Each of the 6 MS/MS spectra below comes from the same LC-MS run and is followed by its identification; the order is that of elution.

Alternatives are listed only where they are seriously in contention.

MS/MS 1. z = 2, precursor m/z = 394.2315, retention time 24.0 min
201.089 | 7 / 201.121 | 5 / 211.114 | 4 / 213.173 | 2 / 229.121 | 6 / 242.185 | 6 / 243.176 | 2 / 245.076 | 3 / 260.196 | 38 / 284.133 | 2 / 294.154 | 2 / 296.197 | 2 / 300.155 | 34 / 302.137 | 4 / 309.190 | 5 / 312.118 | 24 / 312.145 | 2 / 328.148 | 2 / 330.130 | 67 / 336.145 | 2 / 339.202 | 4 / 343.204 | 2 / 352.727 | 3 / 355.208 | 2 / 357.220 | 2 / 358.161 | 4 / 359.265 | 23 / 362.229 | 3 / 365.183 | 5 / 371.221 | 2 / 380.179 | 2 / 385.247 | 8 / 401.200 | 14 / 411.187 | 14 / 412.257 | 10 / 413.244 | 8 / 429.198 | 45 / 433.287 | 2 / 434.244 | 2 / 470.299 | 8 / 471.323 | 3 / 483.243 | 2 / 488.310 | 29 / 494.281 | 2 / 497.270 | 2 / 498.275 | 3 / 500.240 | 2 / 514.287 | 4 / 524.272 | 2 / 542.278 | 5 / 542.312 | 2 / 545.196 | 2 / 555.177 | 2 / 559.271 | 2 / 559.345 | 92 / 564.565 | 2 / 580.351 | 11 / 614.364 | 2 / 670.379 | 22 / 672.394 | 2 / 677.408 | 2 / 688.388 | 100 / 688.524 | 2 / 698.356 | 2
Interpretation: VEAEVIK
Posterior probability: 95%
Ion assignments: 201.121 -> a2, 229.121 -> b2, 242.185 -> y2-18, 260.196 -> y2, 300.155 -> b3, 312.118 -> EAE-18 internal, 330.130 -> EAE internal, 359.265 -> y3, 401.200 -> a4, 411.187 -> b4-18, 429.198 -> b4, 470.299 -> y4-18, 488.310 -> y4, 559.345 -> y5, 670.379 -> y6-18, 688.388 -> y6

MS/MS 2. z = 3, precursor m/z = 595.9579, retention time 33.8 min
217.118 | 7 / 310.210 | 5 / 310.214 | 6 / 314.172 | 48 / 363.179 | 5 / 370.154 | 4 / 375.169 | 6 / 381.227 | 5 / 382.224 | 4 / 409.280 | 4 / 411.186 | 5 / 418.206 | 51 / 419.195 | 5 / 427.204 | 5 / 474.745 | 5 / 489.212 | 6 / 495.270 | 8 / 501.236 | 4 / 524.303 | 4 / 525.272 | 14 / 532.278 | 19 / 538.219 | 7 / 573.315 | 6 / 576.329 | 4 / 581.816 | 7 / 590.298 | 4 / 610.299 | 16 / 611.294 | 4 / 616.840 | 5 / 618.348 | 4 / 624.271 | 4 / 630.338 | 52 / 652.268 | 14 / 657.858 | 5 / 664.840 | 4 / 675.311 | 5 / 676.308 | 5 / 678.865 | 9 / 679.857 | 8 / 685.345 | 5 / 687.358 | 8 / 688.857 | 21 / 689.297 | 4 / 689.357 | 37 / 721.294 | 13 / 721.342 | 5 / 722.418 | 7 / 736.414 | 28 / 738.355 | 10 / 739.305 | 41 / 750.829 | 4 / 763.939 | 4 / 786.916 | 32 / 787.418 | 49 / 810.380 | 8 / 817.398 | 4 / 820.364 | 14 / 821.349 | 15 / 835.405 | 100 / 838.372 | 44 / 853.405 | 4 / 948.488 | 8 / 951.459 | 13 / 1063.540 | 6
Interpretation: YPNYNSVIPQDNPHK
Posterior probability: 90%
Competing matches: PYNYNSVIPQDNPHK (10%)
The peaks leave doubt about the order of one residue pair.
Ion assignments, assuming the first: 310.214 -> VIP internal, 375.169 -> b3, 381.227 -> y3, 418.206 -> y7(2+), 474.745 -> y8(2+), 489.212 -> PNYN internal, 495.270 -> y4, 610.299 -> y5, 652.268 -> b5, 675.311 -> PNYNSV internal, 689.297 -> PQDNPH internal, 721.294 -> b6-18, 738.355 -> y6, 739.305 -> b6, 810.380 -> a7, 817.398 -> y7-18, 820.364 -> b14(2+), 821.349 -> b7-17, 835.405 -> y7, 838.372 -> b7, 948.488 -> y8, 951.459 -> b8

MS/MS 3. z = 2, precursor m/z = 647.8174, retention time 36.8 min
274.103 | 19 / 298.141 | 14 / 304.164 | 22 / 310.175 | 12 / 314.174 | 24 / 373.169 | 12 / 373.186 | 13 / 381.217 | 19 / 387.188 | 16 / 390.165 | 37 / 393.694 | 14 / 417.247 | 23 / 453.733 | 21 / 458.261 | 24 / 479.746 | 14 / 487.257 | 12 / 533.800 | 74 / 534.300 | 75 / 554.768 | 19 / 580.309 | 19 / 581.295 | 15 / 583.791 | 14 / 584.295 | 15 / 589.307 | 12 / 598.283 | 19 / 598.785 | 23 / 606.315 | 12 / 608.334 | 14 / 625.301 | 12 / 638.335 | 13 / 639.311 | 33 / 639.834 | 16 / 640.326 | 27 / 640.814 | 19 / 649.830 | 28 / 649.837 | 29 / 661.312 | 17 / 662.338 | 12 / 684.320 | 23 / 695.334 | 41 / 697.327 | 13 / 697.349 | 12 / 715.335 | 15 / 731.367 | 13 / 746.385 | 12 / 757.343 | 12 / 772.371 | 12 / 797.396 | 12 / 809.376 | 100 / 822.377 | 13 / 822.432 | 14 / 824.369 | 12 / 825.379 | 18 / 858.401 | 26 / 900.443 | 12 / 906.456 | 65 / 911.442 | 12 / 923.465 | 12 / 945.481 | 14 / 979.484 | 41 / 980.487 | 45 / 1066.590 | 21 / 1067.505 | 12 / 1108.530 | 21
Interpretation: VSEGINDYLER
Posterior probability: 99%
Ion assignments: 274.103 -> SEG internal, 298.141 -> b3-18, 304.164 -> y2, 373.169 -> b4, 387.188 -> SEGI internal, 417.247 -> y3, 554.768 -> y9(2+), 580.309 -> y4, 598.283 -> y10(2+), 598.785 -> y10(2+) isotope, 639.311 -> prec-17(2+), 695.334 -> y5, 697.327 -> b7-18, 715.335 -> b7, 809.376 -> y6, 979.484 -> y8, 980.487 -> y8 isotope, 1108.530 -> y9

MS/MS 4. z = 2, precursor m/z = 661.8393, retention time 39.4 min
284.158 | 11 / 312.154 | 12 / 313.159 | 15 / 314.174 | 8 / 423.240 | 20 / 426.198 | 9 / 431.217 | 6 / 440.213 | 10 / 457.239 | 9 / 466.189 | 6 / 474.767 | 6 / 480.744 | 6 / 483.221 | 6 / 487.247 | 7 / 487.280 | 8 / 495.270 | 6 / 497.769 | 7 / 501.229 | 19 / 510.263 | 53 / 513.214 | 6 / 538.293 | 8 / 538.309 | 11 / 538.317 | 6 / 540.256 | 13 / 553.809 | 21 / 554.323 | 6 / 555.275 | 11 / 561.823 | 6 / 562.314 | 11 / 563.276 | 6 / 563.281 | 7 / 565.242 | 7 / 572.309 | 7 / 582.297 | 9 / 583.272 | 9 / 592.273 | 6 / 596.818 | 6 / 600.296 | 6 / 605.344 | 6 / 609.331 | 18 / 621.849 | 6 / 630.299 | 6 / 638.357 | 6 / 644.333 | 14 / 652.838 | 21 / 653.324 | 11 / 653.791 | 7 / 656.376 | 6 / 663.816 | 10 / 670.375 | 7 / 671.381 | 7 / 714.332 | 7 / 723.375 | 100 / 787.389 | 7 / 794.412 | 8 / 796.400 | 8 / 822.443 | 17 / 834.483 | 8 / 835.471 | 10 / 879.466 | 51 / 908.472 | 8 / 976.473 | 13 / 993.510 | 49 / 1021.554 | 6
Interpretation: DTLNGVNVSFTR
Posterior probability: 99%
Ion assignments: 312.154 -> b3-18, 423.240 -> y3, 426.198 -> b4-18, 483.221 -> b5-18, 501.229 -> b5, 510.263 -> y4, 553.809 -> y10(2+), 582.297 -> b6-18, 583.272 -> b6-17, 600.296 -> b6, 609.331 -> y5, 652.838 -> prec-18(2+), 653.324 -> prec-17(2+), 714.332 -> b7, 723.375 -> y6, 822.443 -> y7, 879.466 -> y8, 976.473 -> y9-17, 993.510 -> y9

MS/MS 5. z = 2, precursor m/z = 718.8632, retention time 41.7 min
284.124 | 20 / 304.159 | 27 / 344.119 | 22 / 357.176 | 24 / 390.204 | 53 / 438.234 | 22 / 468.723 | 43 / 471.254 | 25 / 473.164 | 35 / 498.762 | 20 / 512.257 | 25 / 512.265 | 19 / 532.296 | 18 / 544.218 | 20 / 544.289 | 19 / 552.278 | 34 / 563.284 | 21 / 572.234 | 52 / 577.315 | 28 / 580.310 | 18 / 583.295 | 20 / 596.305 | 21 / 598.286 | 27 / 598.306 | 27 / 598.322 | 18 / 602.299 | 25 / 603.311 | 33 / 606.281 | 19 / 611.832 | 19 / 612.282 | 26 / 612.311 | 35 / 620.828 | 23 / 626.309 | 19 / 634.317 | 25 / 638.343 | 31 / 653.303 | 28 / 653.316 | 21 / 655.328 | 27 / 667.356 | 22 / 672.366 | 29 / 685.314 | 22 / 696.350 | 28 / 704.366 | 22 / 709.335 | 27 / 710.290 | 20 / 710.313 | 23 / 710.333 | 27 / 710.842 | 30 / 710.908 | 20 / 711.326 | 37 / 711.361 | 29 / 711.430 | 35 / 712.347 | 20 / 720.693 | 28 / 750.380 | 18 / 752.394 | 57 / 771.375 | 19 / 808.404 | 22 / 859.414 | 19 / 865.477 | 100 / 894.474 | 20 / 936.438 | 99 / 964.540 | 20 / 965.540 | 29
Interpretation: NNDEVIATLYER
Posterior probability: 90%
Ion assignments: 304.159 -> y2, 344.119 -> b3, 473.164 -> b4, 563.284 -> y4-17, 572.234 -> b5, 580.310 -> y4, 596.305 -> y10-17(2+), 653.316 -> y11-17(2+), 685.314 -> b6, 710.333 -> prec-17(2+), 752.394 -> y6, 865.477 -> y7, 964.540 -> y8

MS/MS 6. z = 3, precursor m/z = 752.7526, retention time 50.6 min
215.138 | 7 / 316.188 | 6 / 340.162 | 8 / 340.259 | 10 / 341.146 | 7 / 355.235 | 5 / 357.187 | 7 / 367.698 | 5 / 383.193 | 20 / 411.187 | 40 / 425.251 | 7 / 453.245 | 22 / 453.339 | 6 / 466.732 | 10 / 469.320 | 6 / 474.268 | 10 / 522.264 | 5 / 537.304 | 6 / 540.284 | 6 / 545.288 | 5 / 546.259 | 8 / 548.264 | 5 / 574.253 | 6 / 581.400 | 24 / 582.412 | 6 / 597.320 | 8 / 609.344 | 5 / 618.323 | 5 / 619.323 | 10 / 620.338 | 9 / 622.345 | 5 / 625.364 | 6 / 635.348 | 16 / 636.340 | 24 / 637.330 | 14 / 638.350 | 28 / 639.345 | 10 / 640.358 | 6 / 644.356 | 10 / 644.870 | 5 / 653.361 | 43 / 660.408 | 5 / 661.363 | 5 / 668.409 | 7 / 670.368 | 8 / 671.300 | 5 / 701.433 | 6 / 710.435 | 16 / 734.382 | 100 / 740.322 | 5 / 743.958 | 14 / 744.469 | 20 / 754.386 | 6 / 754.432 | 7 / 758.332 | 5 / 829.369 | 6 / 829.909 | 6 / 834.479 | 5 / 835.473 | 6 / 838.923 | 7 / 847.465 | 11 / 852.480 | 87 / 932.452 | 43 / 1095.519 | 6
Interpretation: LILLQPATATDNSAIPYAIDR
Posterior probability: 90%
Ion assignments: 340.259 -> b3, 355.235 -> LLQ internal, 367.698 -> y6(2+), 453.339 -> b4, 474.268 -> y4, 581.400 -> b5, 619.323 -> y5-18, 637.330 -> y5, 734.382 -> y6, 829.909 -> y16-17(2+), 847.465 -> y7

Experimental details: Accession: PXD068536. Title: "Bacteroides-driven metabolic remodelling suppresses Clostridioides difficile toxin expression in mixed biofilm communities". Material from Phocaeicola dorei CL02T00C15 was analysed. Sample details: strain: CL02T00C15; medium: SAB+ broth. For digestion, trypsin was used. These spectra were measured on timsTOF Pro.